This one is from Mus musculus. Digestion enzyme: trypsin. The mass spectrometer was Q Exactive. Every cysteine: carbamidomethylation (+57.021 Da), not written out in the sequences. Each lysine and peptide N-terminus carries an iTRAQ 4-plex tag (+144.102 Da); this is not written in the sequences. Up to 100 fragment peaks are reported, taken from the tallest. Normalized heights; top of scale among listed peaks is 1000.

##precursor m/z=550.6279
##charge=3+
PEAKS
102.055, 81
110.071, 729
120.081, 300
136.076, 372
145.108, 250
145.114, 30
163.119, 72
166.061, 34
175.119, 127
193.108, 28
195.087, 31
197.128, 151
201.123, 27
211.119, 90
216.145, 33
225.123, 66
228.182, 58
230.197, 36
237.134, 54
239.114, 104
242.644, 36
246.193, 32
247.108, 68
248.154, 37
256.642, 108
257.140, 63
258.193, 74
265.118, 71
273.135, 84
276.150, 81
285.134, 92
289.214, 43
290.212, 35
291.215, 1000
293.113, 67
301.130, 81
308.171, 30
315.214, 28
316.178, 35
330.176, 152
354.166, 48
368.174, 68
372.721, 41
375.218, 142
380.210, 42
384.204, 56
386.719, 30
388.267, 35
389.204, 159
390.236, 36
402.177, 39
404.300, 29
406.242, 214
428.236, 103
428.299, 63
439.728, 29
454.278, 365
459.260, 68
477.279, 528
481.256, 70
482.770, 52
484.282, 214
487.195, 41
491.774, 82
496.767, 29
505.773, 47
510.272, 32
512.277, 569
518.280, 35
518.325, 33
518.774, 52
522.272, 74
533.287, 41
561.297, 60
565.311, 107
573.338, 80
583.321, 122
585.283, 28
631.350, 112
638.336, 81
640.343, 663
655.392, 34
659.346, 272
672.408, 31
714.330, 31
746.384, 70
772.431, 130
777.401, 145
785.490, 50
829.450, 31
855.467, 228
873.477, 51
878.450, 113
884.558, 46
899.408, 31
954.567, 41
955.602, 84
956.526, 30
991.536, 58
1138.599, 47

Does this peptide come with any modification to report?
No, nothing to report.

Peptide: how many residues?
A total of 11 residues.

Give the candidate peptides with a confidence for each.
1) MVHFLTHYADK [0.99]

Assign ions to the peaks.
{"y1": 291.22, "Imm-H": 110.07, "y4": 640.34, "b3": 512.28, "y3": 477.28, "Imm-Y": 136.08, "Imm-F": 120.08, "b4": 659.35, "intact tag": 145.11, "b6-H2O": 855.47, "a3": 484.28, "y2": 406.24, "y5^2": 389.20, "b4^2": 330.18, "y5": 777.40, "b2": 375.22, "b5": 772.43, "y6": 878.45, "a4": 631.35, "b3^2": 256.64, "int(TH)": 239.11, "b6-H2O^2": 428.24, "int(HF)": 285.13, "int(TH-CO)": 211.12, "int(HY-CO)": 273.14, "y9^2": 638.34, "int(HY)": 301.13, "b1": 276.15, "int(HF-CO)": 257.14, "y8-NH3^2": 561.30, "y7": 991.54, "int(VHF)": 384.20, "int(VH)": 237.13, "b6": 873.48, "y8": 1138.60, "b7^2": 505.77, "int(HYAD)": 487.20, "int(THY)": 402.18, "a1": 248.15, "b5^2": 386.72, "y6^2": 439.73, "b7-H2O^2": 496.77}

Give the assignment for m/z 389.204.
The peak at m/z 389.204 comes from y5^2, that is, the last 5 residues (HYADK), charge 2+.

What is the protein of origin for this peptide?
PAT complex subunit CCDC47 (Ccdc47, Q9D024), residues 317 to 327.

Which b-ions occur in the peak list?
b1, b2, b3, b4, b5, b6 and b7.

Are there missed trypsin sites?
No missed sites.